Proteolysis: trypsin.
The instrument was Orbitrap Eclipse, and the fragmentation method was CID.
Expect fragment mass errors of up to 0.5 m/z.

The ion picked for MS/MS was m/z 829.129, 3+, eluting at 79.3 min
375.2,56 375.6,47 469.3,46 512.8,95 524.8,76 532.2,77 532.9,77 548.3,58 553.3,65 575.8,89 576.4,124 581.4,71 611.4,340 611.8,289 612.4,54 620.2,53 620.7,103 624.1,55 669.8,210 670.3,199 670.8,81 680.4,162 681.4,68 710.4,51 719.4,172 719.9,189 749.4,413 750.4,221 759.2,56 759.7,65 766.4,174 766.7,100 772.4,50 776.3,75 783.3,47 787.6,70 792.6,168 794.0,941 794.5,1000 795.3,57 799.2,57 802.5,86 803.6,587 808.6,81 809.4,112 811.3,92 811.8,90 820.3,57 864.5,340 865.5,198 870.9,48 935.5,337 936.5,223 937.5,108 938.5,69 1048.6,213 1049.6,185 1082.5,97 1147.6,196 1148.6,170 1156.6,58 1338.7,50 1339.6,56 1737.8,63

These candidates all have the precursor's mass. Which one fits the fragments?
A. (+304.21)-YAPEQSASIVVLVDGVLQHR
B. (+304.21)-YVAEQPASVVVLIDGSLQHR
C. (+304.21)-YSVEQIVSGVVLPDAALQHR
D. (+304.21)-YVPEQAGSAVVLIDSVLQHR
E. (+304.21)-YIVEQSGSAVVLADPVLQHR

E. A count of matched b and y ions gives 2 for A, 2 for B, 6 for C, 5 for D and 15 for E.

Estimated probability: 0.99
Peak labels: 553.3 y4 | 749.4 y6 | 375.2 y6++ | 864.5 y7 | 935.5 y8 | 1048.6 y9 | 524.8 y9++ | 1147.6 y10 | 624.1 y11++ | 581.4 b2 | 680.4 b3 | 809.4 b4 | 512.8 b6++ | 1338.7 b10 | 669.8 b10++ | 719.4 b11++ | 811.3 b13++ | 1156.6 b19++ | 710.4 b11-H2O++ | 802.5 b13-H2O++ | 766.4 y15-NH3++ or y15-H2O++ | 681.4 b3 iso1 | 750.4 y6 iso1 | 865.5 y7 iso1 | 936.5 y8 iso1 | 1148.6 y10 iso1